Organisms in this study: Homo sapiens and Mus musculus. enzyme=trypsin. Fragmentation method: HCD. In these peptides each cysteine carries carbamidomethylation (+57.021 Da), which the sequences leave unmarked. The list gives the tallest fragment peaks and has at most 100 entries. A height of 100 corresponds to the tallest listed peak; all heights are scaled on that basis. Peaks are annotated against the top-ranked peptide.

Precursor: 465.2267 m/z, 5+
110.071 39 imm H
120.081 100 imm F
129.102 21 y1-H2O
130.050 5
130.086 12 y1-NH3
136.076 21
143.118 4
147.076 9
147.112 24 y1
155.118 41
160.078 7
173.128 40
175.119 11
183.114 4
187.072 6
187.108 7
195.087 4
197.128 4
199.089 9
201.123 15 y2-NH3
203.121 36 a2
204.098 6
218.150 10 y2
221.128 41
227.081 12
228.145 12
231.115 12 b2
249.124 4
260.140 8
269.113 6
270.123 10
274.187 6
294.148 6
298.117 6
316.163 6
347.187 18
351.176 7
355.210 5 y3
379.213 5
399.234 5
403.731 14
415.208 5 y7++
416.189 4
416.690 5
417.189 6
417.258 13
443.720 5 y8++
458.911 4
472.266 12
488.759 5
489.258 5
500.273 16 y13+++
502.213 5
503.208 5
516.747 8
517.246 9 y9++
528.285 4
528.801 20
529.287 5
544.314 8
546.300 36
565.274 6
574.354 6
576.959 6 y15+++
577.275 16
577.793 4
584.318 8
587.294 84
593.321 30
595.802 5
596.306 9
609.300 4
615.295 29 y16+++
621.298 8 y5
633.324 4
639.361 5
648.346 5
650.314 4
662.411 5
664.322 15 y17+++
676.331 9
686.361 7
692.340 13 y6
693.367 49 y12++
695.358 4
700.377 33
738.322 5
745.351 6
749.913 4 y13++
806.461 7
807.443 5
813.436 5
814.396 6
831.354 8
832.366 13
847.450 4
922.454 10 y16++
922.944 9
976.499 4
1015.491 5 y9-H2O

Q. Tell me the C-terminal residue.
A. That is lysine (K).

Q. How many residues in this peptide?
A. Number of residues: 20.

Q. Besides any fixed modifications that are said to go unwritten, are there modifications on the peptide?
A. None to report.

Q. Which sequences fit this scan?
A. VMTFDDDIRVPFGHAHEHAK
Assignment confidence: very high, 99%
Looks chimeric with: RAPFDLFENRK/3 at m/z 464.92, with b2 228.145, y3 417.258, b4 472.266, y4 546.300, b5 587.294, b6 700.377, b7 847.450